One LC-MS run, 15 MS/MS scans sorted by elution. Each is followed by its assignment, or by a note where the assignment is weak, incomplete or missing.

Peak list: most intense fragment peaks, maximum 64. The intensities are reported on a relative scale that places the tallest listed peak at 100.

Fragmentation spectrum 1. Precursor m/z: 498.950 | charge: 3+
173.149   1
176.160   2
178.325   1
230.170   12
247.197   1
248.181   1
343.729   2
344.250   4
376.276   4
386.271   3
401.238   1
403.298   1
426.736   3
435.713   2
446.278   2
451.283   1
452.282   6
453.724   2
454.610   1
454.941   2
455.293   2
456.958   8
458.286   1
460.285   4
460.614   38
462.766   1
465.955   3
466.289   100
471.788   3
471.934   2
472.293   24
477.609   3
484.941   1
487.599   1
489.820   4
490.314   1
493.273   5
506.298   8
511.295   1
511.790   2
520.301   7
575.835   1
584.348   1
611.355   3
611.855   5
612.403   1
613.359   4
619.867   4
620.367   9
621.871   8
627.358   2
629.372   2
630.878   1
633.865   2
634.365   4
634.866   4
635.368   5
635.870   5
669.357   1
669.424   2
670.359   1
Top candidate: (tmt)-RS(ph)QQGPRK(tmt)
Conf.: uncertain, 40%
Other contenders: nothing close
Precursor neutral mass: 1493.828 Da
Fragment matches: 376.276 = y1, 343.729 = y4++, 471.788 = y6++, 386.271 = b1, 612.403 = y3-NH3, 669.424 = y4-NH3, 506.298 = y7-H3PO4++, 455.293 = b2-H3PO4, 511.295 = b7-H3PO4++, 466.289 = precursor-H3PO4+++, 493.273 = precursor-NH3+++, 230.170 = cleaved tag

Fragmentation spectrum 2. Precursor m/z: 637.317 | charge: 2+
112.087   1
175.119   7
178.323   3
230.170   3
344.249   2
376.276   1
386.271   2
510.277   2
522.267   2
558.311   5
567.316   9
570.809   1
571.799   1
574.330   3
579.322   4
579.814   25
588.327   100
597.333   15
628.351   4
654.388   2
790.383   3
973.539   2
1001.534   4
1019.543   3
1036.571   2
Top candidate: (tmt)-RAQS(ph)FAER
Conf.: favoured, 65%
Other contenders: nothing close
Precursor neutral mass: 1272.619 Da
Fragment matches: 175.119 = y1, 522.267 = y4, 386.271 = b1, 790.383 = y7-H3PO4, 654.388 = b4-H3PO4, 1001.534 = b7-H3PO4, 588.327 = precursor-H3PO4++, 112.087 = imm(R-NH3), 230.170 = cleaved tag

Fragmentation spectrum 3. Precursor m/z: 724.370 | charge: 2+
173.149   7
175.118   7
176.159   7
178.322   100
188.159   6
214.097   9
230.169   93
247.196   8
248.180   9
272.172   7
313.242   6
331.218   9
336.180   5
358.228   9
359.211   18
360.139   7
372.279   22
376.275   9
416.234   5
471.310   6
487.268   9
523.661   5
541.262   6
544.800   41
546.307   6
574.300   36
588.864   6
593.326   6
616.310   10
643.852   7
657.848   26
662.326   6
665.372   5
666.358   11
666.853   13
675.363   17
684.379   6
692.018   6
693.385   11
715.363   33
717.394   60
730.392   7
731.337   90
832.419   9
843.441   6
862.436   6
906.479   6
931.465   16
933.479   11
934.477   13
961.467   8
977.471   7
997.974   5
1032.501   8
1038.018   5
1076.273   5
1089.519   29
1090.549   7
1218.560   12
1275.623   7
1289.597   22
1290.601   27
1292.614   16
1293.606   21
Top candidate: (tmt)-EQQATSSSQPR
Conf.: uncertain, 60%
Other contenders: nothing close
Precursor neutral mass: 1446.725 Da
Fragment matches: 175.118 = y1, 272.172 = y2, 574.300 = y5, 1089.519 = y10, 359.211 = b1, 487.268 = b2, 961.467 = b7, 331.218 = a1, 933.479 = a7, 715.363 = precursor-H2O++, 230.169 = cleaved tag

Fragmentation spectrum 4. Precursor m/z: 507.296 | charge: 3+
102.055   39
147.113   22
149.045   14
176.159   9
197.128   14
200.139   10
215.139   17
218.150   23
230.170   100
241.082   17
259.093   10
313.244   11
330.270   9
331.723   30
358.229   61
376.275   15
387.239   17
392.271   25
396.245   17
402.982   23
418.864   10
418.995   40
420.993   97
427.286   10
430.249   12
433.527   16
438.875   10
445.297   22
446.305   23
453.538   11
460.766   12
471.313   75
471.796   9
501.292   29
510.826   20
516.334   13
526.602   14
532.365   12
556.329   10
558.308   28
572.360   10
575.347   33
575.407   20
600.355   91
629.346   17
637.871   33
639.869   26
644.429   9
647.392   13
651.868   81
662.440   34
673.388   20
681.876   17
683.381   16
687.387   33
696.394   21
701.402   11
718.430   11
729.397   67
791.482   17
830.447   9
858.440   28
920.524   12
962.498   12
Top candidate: not identified
Precursor neutral mass: 1518.866 Da

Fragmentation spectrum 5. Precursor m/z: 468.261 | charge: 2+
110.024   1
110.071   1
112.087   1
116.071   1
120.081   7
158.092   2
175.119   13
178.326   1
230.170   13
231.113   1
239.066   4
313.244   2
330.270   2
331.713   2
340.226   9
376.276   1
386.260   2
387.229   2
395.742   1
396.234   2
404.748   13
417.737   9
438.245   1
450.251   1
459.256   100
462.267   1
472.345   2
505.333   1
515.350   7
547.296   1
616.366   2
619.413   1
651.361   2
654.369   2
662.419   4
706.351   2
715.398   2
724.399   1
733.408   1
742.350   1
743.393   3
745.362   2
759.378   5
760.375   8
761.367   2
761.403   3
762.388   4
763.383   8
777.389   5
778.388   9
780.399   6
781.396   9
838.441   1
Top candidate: no reliable match
Precursor neutral mass: 934.507 Da

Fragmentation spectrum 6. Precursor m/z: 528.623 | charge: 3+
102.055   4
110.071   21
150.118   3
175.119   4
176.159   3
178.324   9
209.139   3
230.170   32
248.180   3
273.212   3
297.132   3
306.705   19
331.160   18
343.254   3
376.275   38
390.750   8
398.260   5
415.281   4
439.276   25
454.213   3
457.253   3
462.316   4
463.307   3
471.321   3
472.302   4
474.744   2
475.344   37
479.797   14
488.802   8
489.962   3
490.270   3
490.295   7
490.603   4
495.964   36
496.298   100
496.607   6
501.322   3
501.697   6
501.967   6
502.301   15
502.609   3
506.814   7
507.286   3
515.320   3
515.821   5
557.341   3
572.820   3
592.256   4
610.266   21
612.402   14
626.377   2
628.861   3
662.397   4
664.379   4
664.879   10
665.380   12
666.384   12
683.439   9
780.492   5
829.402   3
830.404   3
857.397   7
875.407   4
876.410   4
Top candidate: none found
Precursor neutral mass: 1582.847 Da

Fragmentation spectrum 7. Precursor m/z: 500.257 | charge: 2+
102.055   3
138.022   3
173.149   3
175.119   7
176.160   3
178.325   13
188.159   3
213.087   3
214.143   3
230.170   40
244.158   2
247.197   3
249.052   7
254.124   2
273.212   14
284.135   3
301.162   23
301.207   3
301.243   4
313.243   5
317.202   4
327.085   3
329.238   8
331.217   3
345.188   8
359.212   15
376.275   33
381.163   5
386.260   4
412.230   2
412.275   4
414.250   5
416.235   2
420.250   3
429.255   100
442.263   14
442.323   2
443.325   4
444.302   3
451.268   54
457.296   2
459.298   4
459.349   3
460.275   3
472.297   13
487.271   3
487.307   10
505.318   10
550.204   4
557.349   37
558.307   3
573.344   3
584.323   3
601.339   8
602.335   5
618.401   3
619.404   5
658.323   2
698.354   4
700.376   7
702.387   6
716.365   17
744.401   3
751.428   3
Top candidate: unassigned
Precursor neutral mass: 998.499 Da

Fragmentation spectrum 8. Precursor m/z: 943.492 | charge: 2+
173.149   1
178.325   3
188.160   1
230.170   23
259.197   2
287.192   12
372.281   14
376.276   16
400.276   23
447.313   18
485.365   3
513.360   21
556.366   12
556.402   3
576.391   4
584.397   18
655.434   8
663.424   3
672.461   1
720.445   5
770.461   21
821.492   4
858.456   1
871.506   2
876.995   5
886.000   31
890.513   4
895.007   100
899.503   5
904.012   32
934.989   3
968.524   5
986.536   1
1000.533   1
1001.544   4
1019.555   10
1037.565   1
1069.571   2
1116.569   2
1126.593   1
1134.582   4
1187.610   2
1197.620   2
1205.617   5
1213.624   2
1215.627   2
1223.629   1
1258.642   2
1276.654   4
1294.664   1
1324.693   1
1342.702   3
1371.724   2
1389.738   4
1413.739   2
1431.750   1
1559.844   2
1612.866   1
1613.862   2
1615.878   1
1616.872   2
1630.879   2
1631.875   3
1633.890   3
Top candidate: no peptide assigned
Precursor neutral mass: 1884.969 Da

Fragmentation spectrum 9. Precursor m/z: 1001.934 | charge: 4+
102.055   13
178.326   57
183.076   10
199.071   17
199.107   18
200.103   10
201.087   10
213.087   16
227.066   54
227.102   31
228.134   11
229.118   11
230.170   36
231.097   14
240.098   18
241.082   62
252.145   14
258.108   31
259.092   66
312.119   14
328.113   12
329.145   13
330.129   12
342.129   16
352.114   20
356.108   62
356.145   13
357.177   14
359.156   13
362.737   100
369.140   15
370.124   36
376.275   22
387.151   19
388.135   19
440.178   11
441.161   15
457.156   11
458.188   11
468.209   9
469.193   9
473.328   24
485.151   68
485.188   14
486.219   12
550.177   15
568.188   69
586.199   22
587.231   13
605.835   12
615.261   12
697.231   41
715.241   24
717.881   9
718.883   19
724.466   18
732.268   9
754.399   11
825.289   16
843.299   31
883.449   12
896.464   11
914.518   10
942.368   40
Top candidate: unknown
Precursor neutral mass: 4003.707 Da

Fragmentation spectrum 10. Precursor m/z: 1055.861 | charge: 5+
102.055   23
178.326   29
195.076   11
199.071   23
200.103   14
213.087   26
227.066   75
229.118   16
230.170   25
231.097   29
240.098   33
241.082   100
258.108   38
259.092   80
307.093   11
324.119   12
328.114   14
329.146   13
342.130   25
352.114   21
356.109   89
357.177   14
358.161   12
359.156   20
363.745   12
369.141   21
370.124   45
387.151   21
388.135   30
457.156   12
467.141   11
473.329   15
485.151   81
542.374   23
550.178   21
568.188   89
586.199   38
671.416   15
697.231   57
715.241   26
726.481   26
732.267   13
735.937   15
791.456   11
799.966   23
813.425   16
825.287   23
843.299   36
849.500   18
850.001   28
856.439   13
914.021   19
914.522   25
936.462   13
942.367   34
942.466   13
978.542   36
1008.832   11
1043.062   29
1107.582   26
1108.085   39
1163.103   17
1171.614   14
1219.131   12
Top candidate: no confident match
Precursor neutral mass: 5274.269 Da

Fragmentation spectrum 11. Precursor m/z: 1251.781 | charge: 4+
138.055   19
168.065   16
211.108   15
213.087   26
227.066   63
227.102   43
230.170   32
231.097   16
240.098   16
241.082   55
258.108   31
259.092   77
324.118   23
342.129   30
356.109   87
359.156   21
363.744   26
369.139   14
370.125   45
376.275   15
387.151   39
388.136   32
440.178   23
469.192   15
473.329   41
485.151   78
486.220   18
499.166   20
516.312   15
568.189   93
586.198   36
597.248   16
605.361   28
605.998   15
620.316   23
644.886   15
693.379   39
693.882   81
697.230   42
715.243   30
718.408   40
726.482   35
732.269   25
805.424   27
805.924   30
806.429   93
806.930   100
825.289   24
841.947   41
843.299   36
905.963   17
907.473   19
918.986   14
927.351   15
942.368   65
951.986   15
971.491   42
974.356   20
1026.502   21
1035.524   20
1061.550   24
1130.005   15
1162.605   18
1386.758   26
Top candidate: unidentified
Precursor neutral mass: 5003.095 Da

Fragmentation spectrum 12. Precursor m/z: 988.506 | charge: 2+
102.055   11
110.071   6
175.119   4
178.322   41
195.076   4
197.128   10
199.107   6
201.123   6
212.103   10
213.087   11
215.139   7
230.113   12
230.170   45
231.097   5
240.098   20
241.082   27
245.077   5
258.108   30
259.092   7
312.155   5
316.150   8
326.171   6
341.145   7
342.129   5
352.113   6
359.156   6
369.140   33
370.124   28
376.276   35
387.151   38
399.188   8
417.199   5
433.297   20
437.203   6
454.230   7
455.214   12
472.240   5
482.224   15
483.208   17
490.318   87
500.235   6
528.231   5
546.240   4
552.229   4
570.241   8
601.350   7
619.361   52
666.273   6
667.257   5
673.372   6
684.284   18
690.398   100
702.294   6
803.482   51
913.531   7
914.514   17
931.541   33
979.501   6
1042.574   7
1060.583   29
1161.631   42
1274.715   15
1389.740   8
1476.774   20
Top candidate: (ac)-SEQDVTLPTM(ox)RFHK(tmt)
Conf.: uncertain, 55%
Other contenders: nothing close
Precursor neutral mass: 1974.997 Da
Fragment matches: 376.276 = y1, 1161.631 = y7, 1274.715 = y8, 259.092 = b2, 387.151 = b3, 702.294 = b6, 241.082 = b2-H2O, 369.140 = b3-H2O, 370.124 = b3-NH3, 684.284 = b6-H2O, 102.055 = a1, 231.097 = a2, 359.156 = a3, 979.501 = precursor-H2O++, 316.150 = DVT internal, 110.071 = imm(H), 230.170 = cleaved tag

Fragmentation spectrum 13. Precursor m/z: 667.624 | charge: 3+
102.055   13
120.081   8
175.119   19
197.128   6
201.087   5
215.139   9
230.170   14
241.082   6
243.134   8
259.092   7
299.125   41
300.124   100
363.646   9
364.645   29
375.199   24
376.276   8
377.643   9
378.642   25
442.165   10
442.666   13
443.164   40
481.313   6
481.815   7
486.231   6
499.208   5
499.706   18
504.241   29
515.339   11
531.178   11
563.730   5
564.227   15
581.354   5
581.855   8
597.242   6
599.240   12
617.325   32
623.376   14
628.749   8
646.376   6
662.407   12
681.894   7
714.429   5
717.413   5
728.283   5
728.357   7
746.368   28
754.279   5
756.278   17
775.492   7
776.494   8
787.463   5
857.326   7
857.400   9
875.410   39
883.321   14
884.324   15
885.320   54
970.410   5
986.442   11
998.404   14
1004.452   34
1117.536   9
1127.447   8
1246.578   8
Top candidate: not identified
Precursor neutral mass: 1999.850 Da

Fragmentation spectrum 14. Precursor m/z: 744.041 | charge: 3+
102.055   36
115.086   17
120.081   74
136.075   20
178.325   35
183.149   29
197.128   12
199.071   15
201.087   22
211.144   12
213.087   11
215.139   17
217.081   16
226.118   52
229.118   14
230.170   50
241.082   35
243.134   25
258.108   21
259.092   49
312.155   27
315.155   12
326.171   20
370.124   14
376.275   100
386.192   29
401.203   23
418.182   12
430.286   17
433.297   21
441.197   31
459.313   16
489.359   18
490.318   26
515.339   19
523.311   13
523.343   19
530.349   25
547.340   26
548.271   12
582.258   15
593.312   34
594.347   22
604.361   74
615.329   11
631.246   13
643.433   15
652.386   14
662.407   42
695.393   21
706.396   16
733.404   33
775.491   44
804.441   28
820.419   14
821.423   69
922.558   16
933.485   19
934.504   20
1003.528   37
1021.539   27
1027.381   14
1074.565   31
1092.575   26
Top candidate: not identified
Precursor neutral mass: 2229.101 Da

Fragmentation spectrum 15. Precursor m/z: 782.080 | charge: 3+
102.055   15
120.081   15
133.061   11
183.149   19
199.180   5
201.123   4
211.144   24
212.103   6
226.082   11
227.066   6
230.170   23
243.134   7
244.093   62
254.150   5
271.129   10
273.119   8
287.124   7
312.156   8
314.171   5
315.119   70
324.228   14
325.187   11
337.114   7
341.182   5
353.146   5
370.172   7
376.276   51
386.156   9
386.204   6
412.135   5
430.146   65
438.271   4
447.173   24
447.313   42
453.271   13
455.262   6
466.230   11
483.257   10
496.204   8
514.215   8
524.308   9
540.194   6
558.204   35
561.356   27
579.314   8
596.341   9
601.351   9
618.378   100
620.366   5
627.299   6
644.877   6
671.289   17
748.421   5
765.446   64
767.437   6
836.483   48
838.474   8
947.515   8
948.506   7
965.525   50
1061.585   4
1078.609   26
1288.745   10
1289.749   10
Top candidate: no peptide assigned
Precursor neutral mass: 2343.218 Da

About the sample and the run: The specimen is from Mus musculus. Recorded for this sample: strain: C57BL/6J; material: quadriceps muscle; extract: TiO2 phosphopeptide enrichment (acetyl-lysine flow-through); sex: male; mixed groups: young, aged, aged + Corylin, pooled reference. The protease here was trypsin. MS/MS acquired on Orbitrap Fusion Lumos.